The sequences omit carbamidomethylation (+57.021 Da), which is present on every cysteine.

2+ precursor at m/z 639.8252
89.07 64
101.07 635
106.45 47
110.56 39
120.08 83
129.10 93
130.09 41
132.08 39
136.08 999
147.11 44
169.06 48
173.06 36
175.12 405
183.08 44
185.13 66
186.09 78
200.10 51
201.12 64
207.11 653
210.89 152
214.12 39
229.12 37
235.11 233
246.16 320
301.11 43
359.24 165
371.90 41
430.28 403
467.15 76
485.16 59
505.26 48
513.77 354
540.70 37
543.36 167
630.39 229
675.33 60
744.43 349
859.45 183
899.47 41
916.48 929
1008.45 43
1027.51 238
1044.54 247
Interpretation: YAQGDNSLAIAR (near certain, 99%)
Elemental formula: C54H87N17O19
Mass error: -0.4 ppm
Explained intensity: 85%
Cleavages seen: 10 of 11
Interpreted peaks:
| m/z | ion |
|---|---|
| 101.07 | imm. Q |
| 136.08 | imm. Y |
| 175.12 | y_1 |
| 185.13 | internal LA |
| 186.09 | internal QG |
| 200.10 | internal AQ |
| 201.12 | internal SL |
| 207.11 | a_2 |
| 235.11 | b_2 |
| 246.16 | y_2 |
| 301.11 | internal QGD |
| 359.24 | y_3 |
| 430.28 | y_4 |
| 513.77 | y_10-H2O²⁺ |
| 543.36 | y_5 |
| 630.39 | y_6 |
| 744.43 | y_7 |
| 859.45 | y_8 |
| 916.48 | y_9 |
| 1027.51 | y_10-NH3 |
| 1044.54 | y_10 |

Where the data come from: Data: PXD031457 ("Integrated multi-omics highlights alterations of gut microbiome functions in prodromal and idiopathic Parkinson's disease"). Multi-omics study (metagenomics, metatranscriptomics, metabolomics and metaproteomics) of fecal microbiomes from people with Parkinson's disease, people with idiopathic REM sleep behaviour disorder (a prodrome of Parkinson's disease) and healthy controls. These runs are label-free metaproteomics of stool samples, aimed at functional differences of the gut microbiome between the groups. Sample conditions: organism: human gut metagenome; material: feces. The digestion used trypsin. Recorded on Q Exactive HF.